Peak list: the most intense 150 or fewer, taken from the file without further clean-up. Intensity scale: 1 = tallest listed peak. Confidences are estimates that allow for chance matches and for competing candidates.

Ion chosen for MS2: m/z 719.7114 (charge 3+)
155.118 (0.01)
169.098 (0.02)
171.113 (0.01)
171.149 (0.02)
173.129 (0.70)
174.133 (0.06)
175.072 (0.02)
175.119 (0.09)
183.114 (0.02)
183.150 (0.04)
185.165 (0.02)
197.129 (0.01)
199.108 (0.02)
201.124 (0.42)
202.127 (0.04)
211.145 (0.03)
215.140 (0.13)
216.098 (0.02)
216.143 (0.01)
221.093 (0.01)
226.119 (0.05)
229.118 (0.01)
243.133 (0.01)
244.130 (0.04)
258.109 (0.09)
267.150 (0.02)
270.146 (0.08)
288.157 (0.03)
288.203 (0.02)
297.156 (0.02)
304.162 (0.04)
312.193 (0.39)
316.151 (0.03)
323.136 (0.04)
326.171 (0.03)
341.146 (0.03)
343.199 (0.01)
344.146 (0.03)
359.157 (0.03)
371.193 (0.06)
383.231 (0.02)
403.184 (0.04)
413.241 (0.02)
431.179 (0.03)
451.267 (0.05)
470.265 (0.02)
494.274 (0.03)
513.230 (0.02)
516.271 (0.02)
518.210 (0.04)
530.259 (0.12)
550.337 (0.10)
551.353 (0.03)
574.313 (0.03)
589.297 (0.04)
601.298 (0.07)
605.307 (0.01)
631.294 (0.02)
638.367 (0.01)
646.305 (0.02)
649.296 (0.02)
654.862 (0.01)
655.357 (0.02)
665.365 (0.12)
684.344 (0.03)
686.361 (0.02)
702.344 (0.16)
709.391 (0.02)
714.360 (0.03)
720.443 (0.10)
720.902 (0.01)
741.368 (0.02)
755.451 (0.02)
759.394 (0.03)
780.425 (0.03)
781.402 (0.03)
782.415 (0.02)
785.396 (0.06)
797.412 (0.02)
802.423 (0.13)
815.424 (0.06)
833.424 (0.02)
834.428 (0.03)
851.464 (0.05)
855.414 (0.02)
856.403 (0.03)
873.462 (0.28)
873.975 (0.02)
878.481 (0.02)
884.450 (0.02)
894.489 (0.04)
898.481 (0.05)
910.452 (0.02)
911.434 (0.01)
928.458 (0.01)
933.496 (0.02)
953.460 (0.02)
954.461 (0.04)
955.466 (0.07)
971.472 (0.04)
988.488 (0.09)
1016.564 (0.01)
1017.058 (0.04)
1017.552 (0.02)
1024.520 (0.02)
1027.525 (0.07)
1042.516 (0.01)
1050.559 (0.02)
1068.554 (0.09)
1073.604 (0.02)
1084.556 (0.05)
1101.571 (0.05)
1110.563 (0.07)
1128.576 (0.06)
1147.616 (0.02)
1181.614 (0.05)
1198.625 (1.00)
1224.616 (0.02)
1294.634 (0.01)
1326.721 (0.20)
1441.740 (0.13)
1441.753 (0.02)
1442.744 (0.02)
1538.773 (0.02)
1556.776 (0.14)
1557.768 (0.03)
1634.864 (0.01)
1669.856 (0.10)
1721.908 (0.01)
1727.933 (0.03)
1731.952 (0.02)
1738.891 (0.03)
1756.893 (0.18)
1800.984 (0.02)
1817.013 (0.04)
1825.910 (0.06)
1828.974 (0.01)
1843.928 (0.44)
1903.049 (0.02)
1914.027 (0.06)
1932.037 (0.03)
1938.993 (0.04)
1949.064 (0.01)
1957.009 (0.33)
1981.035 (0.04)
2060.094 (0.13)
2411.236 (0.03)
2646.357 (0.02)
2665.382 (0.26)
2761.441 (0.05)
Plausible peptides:
1) TVISSLDDKPLDAHDVYLR - 99%
Modified residues: none
Chemical formula: C95H153N25O32
Theoretical neutral mass: 2156.1113 Da
Cleavages seen: 17 of 18
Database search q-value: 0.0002
Protein match: 2,3,4,5-tetrahydropyridine-2,6-dicarboxylate N-succinyltransferase (dapD, A0ABY3Z979)
Residues: 92-110
Organism: Streptomyces rimosus
Order not shown by the fragments: T1-V2
Peak annotations: y1 (175.12); y2 (288.20); y3 (451.27); y4 (550.34); y5 (665.37); y6 (802.42); y7 (873.46); y8 (988.49); y9 (1101.57); y10 (1198.63); y11 (1326.72); y12 (1441.74); y13 (1556.78); y14 (1669.86); y15 (1756.89); y16 (1843.93); y17 (1957.01); b2 (201.12); y6-NH3 (785.40); y9-NH3 (1084.56); y11-H2O++ (654.86); y11-NH3++ (655.36); y13-H2O (1538.77); y15-H2O (1738.89); y16-H2O (1825.91); y17-H2O (1938.99); b2-H2O (183.11); b4-H2O (383.23); b5-H2O (470.27); a2 (173.13); internal SS (175.07); internal PL-CO (183.15); internal PL (211.15); internal LD (229.12); internal DK (244.13); internal ISS-H2O (270.15); internal ISS (288.16); internal SLD (316.15); internal PLD (326.17); internal LDD (344.15); internal DDK (359.16); internal SSLD (403.18); internal SLDD (431.18); internal PLDAHD (649.30); a2 iso1 (174.13); b2 iso1 (202.13); y12 iso1 (1442.74); y13 iso1 (1557.77)

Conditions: Source species: Streptomyces rimosus subsp. rimosus. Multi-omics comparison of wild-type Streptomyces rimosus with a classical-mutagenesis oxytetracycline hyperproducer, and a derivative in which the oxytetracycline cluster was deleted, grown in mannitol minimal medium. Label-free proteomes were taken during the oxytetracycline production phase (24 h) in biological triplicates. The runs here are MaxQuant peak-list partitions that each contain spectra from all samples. Experimental condition: material: cells. Proteolysis was carried out with trypsin. Run on Q Exactive HF. Charge deconvolution was applied to those fragments whose charge was readable.